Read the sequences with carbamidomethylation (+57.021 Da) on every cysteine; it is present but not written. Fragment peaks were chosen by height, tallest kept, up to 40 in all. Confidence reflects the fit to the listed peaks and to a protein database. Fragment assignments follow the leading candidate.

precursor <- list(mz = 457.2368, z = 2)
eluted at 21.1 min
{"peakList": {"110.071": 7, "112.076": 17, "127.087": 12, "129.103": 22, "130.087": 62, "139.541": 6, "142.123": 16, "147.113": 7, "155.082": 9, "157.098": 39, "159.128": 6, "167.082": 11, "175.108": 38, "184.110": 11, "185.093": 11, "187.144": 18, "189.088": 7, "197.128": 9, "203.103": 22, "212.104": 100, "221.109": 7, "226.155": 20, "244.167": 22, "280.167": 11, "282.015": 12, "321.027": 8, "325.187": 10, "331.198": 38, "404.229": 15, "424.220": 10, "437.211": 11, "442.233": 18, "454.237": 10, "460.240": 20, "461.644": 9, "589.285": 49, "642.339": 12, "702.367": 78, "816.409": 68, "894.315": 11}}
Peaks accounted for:
212.104 b2
702.367 y6
816.409 y7
130.087 y1-17
589.285 y5
157.098 internal SP-28
331.198 y3
129.103 y1-18
244.167 y2
460.240 y4
226.155 y2-18
442.233 y4-18
184.110 a2
185.093 internal SP
167.082 internal SP-18
325.187 b3
454.237 b4
147.113 y1
Likeliest peptide: PNLEESPK (99%)
Modifications: none
Protein match: OCIA domain-containing protein 1 (OCIAD1, Q9NX40)
Protein positions: 186-193
Residues whose order the peaks leave open: none

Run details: Species: Homo sapiens. Acquired with HCD fragmentation.